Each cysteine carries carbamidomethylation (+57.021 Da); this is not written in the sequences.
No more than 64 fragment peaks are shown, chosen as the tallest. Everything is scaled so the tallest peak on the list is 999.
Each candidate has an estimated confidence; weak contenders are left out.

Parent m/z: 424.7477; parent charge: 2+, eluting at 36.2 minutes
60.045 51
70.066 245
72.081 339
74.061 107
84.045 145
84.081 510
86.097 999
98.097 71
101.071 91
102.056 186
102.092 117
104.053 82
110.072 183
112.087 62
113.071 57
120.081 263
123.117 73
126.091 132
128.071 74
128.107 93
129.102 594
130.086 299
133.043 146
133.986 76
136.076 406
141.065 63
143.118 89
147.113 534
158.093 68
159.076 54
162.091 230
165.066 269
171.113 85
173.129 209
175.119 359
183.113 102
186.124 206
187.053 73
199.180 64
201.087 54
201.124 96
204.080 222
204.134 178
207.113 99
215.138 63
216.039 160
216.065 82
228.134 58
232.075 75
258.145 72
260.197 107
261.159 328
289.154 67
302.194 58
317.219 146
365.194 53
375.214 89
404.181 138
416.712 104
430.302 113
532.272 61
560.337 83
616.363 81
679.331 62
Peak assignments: none made
First choice: unknown

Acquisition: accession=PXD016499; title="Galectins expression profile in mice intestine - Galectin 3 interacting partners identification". Origin (species): Mus musculus. Conditions of this sample: strain: C57BL/6; material: jejunum enterocytes. Protease used: trypsin. Fragmentation type: HCD.